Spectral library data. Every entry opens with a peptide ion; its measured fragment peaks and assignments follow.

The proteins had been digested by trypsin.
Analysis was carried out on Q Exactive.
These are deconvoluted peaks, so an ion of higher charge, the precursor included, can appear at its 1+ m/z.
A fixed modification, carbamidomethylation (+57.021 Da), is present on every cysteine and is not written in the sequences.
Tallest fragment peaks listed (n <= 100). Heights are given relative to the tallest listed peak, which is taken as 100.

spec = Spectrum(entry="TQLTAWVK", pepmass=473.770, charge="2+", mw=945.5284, peakList=[
    (101.071, 16, "imm. Q"),
    (102.055, 8),
    (104.053, 3),
    (110.071, 27),
    (112.075, 2),
    (119.081, 34),
    (120.080, 29),
    (127.049, 2),
    (128.107, 12),
    (129.065, 2),
    (129.102, 44, "y1-H2O"),
    (130.065, 3),
    (130.086, 27, "y1-NH3"),
    (136.075, 24),
    (141.101, 13),
    (143.117, 3),
    (147.112, 38, "y1"),
    (155.117, 4),
    (156.076, 8),
    (157.096, 10),
    (159.091, 20, "imm. W"),
    (169.097, 7),
    (169.133, 80),
    (173.128, 100),
    (175.118, 7),
    (178.049, 2),
    (183.112, 3),
    (185.091, 4),
    (185.164, 8),
    (195.075, 16),
    (197.128, 35),
    (200.138, 2),
    (201.122, 13),
    (203.101, 2),
    (207.087, 2),
    (212.102, 5, "b2-H2O"),
    (213.159, 8),
    (215.138, 5),
    (217.136, 6),
    (219.148, 5),
    (225.098, 5),
    (226.118, 2),
    (230.112, 27, "b2"),
    (231.096, 5),
    (233.128, 3),
    (235.081, 3),
    (240.133, 3),
    (243.132, 2),
    (245.131, 2),
    (246.180, 10, "y2"),
    (247.142, 4),
    (253.092, 6),
    (258.145, 8),
    (260.195, 6),
    (268.163, 6),
    (278.112, 11),
    (279.058, 7),
    (281.056, 8),
    (310.213, 7),
    (336.127, 6),
    (343.200, 4),
    (354.137, 6),
    (357.212, 4),
    (359.170, 7),
    (374.238, 7),
    (377.180, 7),
    (389.237, 5),
    (391.193, 4),
    (432.259, 7, "y3"),
    (434.729, 4),
    (437.777, 3),
    (438.277, 4),
    (444.257, 4),
    (458.237, 2),
    (483.193, 3),
    (490.260, 3),
    (503.290, 4, "y4"),
    (520.271, 2),
    (537.301, 12),
    (571.318, 2),
    (581.374, 14),
    (582.272, 3),
    (597.306, 3),
    (600.796, 2),
    (601.290, 2),
    (604.342, 11, "y5"),
    (619.327, 10),
    (636.366, 8),
    (702.244, 3),
    (717.424, 20, "y6"),
    (718.409, 12),
    (719.385, 2),
    (749.449, 18),
    (760.368, 3),
    (777.494, 21),
    (827.474, 5, "y7-H2O"),
    (828.455, 4, "y7-NH3"),
    (848.512, 5),
    (865.459, 13),
    (1002.523, 11)
])
ID confidence: 0.99